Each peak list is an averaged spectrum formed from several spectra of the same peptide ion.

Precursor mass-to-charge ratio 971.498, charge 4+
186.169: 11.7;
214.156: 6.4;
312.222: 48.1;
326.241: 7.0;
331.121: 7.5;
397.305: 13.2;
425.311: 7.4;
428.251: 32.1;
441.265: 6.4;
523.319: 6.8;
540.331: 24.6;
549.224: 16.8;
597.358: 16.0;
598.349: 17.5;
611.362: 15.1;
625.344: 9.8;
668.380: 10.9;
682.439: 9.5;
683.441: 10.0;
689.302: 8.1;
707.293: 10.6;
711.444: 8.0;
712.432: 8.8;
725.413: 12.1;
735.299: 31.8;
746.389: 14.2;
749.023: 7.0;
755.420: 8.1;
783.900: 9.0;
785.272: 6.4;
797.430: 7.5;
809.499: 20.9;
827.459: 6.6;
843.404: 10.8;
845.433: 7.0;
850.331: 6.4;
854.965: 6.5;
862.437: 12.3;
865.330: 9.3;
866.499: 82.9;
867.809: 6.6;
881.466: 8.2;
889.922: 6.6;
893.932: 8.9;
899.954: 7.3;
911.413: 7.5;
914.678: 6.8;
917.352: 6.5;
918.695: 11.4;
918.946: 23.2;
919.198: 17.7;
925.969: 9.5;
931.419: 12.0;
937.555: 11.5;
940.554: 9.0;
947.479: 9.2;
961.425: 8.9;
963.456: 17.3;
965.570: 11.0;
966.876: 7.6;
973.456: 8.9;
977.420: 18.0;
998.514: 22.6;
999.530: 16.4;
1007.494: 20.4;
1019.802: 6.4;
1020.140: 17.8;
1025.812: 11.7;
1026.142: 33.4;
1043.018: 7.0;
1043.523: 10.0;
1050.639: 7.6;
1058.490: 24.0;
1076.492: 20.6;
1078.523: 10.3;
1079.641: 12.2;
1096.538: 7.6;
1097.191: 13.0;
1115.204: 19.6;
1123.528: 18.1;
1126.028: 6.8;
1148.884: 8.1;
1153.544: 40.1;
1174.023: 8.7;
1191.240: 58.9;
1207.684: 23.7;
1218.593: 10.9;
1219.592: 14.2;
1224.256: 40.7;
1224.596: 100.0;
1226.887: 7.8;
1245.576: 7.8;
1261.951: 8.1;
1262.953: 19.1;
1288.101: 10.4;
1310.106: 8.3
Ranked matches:
1. VLVLDGIVQLTDKDEC[Carbamidomethyl]AYQEMITHLPLC[Carbamidomethyl]SIPSPK, probability 0.99
Modified residues: carbamidomethylation on C16 and carbamidomethylation on C28
Explained intensity: 41%
Cleavages seen: 19 of 33
Residues the ladder does not order: D12-D14, Q19-E20, M21-L25, P26-I30, P31-K34
Labelled peaks:
ion	m/z
b(3)	312.222
LVL internal	326.241
b(4)	425.311
y(4)	428.251
LVLD internal	441.265
y(5)-H2O	523.319
b(5)	540.331
b(6)	597.358
y(19)+++	749.023
b(14)++	755.420
y(14)++	797.430
b(8)	809.499
b(16)++	899.954
y(23)+++	911.413
y(16)++	925.969
b(9)	937.555
y(9)	998.514
y(9) 13C	999.530
y(17)++	1007.494
y(18)++	1043.018
y(18)++ 13C	1043.523
b(10)	1050.639
y(27)+++	1058.490
y(29)+++	1115.204
y(30)+++	1153.544
y(31)+++	1191.240
y(32)+++	1224.256
y(32)+++ 13C	1224.596
y(33)+++	1261.951

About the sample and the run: The origin of the sample is Zea mays. The peptide ions were fragmented by CID.